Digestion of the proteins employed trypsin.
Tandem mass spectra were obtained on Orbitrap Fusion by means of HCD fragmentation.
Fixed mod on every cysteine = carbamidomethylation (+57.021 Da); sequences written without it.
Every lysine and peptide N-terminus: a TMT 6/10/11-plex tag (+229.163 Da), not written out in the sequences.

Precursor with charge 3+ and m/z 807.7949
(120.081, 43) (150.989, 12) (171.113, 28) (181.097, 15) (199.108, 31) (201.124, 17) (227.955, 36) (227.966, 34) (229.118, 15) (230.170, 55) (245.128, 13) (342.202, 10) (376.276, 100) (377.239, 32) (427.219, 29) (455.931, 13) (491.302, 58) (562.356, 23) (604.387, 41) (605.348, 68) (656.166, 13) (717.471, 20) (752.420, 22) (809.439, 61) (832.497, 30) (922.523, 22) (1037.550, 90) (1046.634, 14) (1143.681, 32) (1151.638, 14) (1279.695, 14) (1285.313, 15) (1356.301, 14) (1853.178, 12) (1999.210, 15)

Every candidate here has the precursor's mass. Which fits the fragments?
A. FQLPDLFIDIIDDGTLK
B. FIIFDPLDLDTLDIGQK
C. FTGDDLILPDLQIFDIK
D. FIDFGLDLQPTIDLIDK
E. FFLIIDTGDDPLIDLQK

Result: D, FIDFGLDLQPTIDLIDK. b and y ions matched: 2 for A, 2 for B, 3 for C, 13 for D and 2 for E.

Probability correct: 99%
Interpreted peaks:
* 120.081 = imm F
* 171.113 = int(GL)
* 181.097 = int(PT-H2O)
* 199.108 = int(PT)
* 201.124 = int(ID-CO)
* 229.118 = int(ID)
* 230.170 = tag ion
* 342.202 = int(LDL)
* 376.276 = y1
* 377.239 = b1
* 427.219 = int(PTID)
* 491.302 = y2
* 604.387 = y3
* 605.348 = b3
* 717.471 = y4
* 752.420 = b4
* 809.439 = b5
* 832.497 = y5
* 922.523 = b6
* 1037.550 = b7
* 1046.634 = y7
* 1143.681 = y8